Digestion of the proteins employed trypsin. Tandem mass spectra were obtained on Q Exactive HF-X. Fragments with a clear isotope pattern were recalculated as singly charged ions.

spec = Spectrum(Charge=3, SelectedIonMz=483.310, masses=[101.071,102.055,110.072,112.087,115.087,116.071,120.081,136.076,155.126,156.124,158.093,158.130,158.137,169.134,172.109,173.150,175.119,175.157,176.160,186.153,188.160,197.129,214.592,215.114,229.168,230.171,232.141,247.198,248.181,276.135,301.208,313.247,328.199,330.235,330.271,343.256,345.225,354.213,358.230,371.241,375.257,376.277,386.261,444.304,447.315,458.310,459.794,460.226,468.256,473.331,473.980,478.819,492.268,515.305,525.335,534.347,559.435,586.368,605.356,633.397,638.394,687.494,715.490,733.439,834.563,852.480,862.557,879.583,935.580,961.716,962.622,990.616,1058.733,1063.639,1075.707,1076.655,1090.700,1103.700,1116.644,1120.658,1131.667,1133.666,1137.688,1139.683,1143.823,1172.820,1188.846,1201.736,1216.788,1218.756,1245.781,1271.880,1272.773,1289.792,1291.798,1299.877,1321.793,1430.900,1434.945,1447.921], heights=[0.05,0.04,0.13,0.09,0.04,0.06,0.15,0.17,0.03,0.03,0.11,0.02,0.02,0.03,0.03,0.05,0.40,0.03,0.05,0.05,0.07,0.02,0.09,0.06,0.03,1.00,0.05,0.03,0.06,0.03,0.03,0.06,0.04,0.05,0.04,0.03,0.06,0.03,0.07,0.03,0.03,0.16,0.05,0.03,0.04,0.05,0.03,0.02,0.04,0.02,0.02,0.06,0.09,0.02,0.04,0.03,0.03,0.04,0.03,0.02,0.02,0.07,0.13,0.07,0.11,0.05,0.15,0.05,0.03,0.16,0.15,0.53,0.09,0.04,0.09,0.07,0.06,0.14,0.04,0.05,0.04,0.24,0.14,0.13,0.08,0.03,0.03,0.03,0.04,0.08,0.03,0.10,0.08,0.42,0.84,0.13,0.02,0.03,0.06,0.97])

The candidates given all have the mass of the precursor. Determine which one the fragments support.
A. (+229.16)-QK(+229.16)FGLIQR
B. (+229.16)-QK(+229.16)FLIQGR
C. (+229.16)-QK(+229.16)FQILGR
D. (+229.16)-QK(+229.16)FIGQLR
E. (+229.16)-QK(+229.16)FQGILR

C fits best. Matched ions (b and y): 7 for A, 9 for B, 13 for C, 7 for D and 9 for E.

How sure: 0.99
Peak assignments: 175.119 y1; 232.141 y2; 345.225 y3; 458.310 y4; 586.368 y5; 733.439 y6; 1090.700 y7; 358.230 b1; 715.490 b2; 862.557 b3; 990.616 b4; 1103.700 b5; 1216.788 b6; 158.093 y1-NH3; 215.114 y2-NH3; 328.199 y3-NH3; 330.235 a1; 687.494 a2; 834.563 a3; 962.622 a4; 1075.707 a5; 1447.921 precursor; 633.397 int K(+229.16)FQ; 101.071 immonium Q; 112.087 immonium R-NH3; 120.081 immonium F; 230.171 whole tag